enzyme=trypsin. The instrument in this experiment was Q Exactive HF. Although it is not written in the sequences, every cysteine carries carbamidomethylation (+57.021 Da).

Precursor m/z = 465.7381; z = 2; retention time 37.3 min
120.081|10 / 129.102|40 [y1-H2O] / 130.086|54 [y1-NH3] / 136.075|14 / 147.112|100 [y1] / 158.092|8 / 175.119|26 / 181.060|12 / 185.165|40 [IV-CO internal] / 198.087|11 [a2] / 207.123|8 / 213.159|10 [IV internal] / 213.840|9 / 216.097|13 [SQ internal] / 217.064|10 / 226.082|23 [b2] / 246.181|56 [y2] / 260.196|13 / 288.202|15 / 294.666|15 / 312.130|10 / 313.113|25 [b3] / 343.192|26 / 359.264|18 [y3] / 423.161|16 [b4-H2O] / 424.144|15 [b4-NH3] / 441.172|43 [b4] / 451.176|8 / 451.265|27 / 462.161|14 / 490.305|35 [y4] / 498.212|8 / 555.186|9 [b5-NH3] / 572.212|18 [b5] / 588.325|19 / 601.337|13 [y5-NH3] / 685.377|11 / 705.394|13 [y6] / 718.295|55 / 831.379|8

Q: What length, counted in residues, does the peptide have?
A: It contains 8 residues.

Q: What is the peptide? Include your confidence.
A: (-17.03)-QNSQMIVK
Match confidence: 99%

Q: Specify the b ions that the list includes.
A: b2, b3, b4 and b5.

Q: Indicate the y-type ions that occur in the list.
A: y1, y2, y3, y4 and y6.